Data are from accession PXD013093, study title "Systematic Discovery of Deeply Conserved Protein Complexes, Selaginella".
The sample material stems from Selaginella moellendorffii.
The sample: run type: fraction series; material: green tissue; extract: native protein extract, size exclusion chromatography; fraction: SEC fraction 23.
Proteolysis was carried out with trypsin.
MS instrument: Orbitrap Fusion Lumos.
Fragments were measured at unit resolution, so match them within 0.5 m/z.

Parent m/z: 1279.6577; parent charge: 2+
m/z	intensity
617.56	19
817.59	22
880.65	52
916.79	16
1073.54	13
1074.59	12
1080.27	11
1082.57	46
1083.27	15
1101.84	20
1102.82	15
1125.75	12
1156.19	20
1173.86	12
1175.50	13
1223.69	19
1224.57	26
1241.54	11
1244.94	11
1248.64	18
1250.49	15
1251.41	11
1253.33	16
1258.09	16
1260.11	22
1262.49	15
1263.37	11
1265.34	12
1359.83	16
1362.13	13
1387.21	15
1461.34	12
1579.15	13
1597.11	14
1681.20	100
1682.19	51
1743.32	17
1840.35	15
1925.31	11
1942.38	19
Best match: LPGQPQVNFNQYAGQVTVNPTTGK 0.60; or none of these 0.40
Observed mass: 2557.301 Da
Annotated peaks:
y(6)	617.56
y(8) or b(8)-NH3	817.59
y(9)	916.79
y(11)	1101.84
y(11) M+1	1102.82
b(11)	1223.69
b(18)-NH3	1925.31
b(18)	1942.38